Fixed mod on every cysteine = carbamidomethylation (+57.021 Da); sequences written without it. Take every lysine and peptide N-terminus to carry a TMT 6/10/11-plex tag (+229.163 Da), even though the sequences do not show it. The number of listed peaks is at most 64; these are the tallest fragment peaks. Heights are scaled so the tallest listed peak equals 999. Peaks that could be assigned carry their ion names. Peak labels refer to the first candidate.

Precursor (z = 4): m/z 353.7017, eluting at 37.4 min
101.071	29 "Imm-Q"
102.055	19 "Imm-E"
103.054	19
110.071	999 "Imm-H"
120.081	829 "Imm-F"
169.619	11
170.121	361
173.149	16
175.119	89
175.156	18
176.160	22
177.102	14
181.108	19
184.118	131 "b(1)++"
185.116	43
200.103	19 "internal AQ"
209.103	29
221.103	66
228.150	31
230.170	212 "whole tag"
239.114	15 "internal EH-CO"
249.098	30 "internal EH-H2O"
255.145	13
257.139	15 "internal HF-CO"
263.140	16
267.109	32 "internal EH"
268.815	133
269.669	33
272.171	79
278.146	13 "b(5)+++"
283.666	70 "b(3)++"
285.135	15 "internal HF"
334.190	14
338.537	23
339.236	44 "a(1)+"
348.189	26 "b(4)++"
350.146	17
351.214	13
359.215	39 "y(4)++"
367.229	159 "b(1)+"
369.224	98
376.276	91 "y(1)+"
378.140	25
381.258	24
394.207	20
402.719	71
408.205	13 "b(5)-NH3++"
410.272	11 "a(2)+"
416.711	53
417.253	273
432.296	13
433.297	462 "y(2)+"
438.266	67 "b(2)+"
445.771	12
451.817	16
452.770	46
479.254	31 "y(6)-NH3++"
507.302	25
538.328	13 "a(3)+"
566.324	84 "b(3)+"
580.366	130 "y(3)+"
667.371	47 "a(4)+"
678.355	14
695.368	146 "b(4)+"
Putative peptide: HAQEHFGK
Posterior probability: 99%
Modified residues: only the fixed ones | Calculated mass: 1410.7774 Da | Matched intensity: 68% | Cleavages seen: 7 of 7 | Organism: Bos taurus | Precursor neutral mass: 1410.778 Da

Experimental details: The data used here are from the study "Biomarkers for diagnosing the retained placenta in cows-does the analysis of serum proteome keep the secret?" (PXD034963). Species of origin: Bos taurus. Recorded for this sample: material: serum; time: 12-24 h after calving; mixed groups: retained placenta and physiologic puerperium samples plus pooled internal standard. Enzyme: trypsin. The spectra were recorded on Q Exactive.